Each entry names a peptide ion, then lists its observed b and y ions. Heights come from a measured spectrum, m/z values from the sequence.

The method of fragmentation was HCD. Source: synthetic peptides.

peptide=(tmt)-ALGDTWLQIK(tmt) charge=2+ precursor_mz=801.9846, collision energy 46
301.207/82 (b1)
376.276/45 (y1)
414.291/27 (b2)
471.313/14 (b3)
489.360/22 (y2)
586.340/100 (b4)
617.418/12 (y3)
687.387/42 (b5)
730.502/8 (y4)
873.467/20 (b6)
916.582/2 (y5)
986.551/8 (b7)
1017.629/1 (y6)
1114.609/3 (b8)

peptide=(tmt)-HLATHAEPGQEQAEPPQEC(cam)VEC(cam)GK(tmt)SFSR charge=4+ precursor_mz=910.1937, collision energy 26
430.751/11 (b6^2)
495.272/56 (b7^2)
637.308/22 (y14^3)
700.860/22 (b11^2)
764.889/22 (b12^2)
800.407/22 (b13^2)
864.929/67 (b14^2)
883.746/100 (y21^3)
906.932/11 (y13^2)
955.459/100 (y14^2)
989.537/44 (b7)
1019.980/11 (y15^2)
1055.498/22 (y16^2)
1325.115/22 (y21^2)

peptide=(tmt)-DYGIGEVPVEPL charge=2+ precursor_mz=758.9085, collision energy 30
132.102/7 (y1)
229.155/100 (y2)
345.197/17 (b1)
358.197/4 (y3)
554.318/19 (y5)
678.366/10 (b4)
735.387/3 (b5)
864.430/39 (b6)
963.498/93 (b7)
1159.620/10 (b9)
1288.662/37 (b10)

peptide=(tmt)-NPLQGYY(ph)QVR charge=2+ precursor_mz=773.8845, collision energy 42
175.119/68 (y1)
274.187/9 (y2)
344.213/100 (b1)
402.246/5 (y3)
441.266/17 (b2)
554.350/19 (b3)
645.276/4 (y4)
682.409/14 (b4)
739.430/22 (b5)
808.339/3 (y5)
865.360/19 (y6)
902.493/12 (b6)
1145.523/3 (b7)
1203.556/17 (y9)
1372.650/2 (b9)

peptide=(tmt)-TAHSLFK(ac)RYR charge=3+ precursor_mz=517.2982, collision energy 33
175.119/80 (y1)
270.161/78 (b3^2)
313.677/100 (b4^2)
331.218/12 (b1)
338.182/19 (y2)
370.219/24 (b5^2)
402.255/63 (b2)
406.232/8 (y5^2)
443.753/9 (b6^2)
462.774/9 (y6^2)
494.283/6 (y3)
506.290/39 (y7^2)
528.806/10 (b7^2)
539.314/33 (b3)
574.820/16 (y8^2)
606.856/42 (b8^2)
610.338/28 (y9^2)
626.346/22 (b4)
664.389/8 (y4)
688.388/51 (b9^2)
811.457/11 (y5)

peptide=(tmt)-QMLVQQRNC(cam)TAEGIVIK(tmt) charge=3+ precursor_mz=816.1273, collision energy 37
358.229/49 (b1)
376.276/100 (y1)
489.269/26 (b2)
489.360/47 (y2)
557.324/11 (b7^2)
588.428/47 (y3)
602.353/35 (b3)
694.360/9 (b9^2)
701.422/35 (b4)
744.884/7 (b10^2)
745.422/11 (y11^2)
758.534/33 (y5)
780.403/10 (b11^2)
809.451/9 (y12^2)
829.480/20 (b5)
844.924/26 (b12^2)
873.435/48 (b13^2)
887.576/12 (y6)
923.014/9 (y14^2)
929.977/22 (b14^2)
957.539/8 (b6)
958.613/12 (y7)
979.511/22 (b15^2)
1036.053/8 (b16^2)
1045.077/22 (y16^2)
1059.661/4 (y8)

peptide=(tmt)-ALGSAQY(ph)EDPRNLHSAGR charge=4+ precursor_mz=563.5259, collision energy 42
175.119/6 (y1)
232.140/2 (y2)
264.138/3 (y5^2)
301.207/14 (b1)
303.178/4 (y3)
336.521/6 (y9^3)
390.210/20 (y4)
414.291/12 (b2)
455.752/2 (y8^2)
471.313/22 (b3)
504.278/100 (y9^2)
527.268/7 (y5)
558.345/27 (b4)
626.313/1 (y11^2)
629.382/11 (b5)
640.353/2 (y6)
747.828/2 (y12^2)
754.395/4 (y7)
757.441/4 (b6)
1244.540/2 (b9)

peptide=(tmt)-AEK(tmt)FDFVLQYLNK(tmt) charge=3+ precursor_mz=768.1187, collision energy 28
302.205/2 (y3^2)
376.276/11 (y1)
383.737/3 (y4^2)
430.250/3 (b2)
447.766/6 (y5^2)
490.319/37 (y2)
504.308/3 (y6^2)
525.305/83 (b5^2)
598.839/15 (b6^2)
603.403/34 (y3)
648.374/51 (b7^2)
704.916/62 (b8^2)
766.466/38 (y4)
768.945/100 (b9^2)
850.477/47 (b10^2)
894.525/20 (y5)
907.019/23 (b11^2)
964.040/4 (b12^2)
1007.609/11 (y6)
1253.745/12 (y8)
1295.740/2 (b7)

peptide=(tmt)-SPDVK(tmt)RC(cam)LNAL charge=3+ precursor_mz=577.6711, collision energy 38
132.102/6 (y1)
203.139/6 (y2)
317.202/27 (b1)
493.308/25 (b5^2)
529.282/79 (b3)
552.331/2 (y7^2)
571.358/8 (b6^2)
601.866/100 (y8^2)
628.350/5 (b4)
651.374/7 (b7^2)
707.906/31 (y10^2)
764.937/6 (b9^2)
800.456/2 (b10^2)
1414.804/3 (y10)